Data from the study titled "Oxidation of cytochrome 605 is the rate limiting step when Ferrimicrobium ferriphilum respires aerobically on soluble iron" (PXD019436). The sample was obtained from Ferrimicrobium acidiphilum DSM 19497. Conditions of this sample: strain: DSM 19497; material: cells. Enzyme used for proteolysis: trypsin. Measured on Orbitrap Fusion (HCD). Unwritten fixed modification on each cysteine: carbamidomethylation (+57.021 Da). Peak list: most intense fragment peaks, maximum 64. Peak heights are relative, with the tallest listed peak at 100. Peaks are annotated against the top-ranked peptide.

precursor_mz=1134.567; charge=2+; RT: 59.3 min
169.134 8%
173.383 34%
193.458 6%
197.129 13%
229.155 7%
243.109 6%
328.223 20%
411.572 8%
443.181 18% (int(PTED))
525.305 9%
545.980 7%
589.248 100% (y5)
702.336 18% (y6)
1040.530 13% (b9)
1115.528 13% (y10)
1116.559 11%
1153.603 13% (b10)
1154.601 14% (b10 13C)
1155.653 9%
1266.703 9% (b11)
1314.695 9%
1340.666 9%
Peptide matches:
#1 STYLEVAYLLLNGELPTEDQ (probable)
Explained intensity: 56%
Backbone bonds with an ion: 5 of 19
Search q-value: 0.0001
From protein: Citrate synthase (aarA, A0A0D8FWD8)
Position in protein: 78-97
Species: Ferrimicrobium acidiphilum
Precursor neutral mass: 2267.119 Da
Order not fixed by the main ion series: S1-L9, N12-E14, P16-Q20